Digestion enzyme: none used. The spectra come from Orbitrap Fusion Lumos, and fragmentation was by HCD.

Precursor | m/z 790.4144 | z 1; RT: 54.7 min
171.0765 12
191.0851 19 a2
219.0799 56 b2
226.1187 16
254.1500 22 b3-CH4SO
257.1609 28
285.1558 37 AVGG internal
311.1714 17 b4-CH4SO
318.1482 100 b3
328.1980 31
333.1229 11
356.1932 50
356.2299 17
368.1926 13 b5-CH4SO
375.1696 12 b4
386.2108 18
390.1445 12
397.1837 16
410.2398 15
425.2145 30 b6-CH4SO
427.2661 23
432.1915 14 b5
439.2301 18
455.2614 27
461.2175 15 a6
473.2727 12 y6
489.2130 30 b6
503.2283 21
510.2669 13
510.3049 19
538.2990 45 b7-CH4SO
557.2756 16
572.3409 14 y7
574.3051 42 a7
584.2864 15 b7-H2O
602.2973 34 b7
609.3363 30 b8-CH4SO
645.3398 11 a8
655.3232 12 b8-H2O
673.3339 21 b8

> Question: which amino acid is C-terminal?
Valine (V).

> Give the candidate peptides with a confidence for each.
M[Oxidation]AVGGGLAV (prob. 99%)

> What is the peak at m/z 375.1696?
The peak at m/z 375.1696 comes from b4, that is, the first 4 residues (MAVG), charge 1+.

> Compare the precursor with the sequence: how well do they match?
The computed m/z is 790.4128; the error is therefore +2.1 ppm.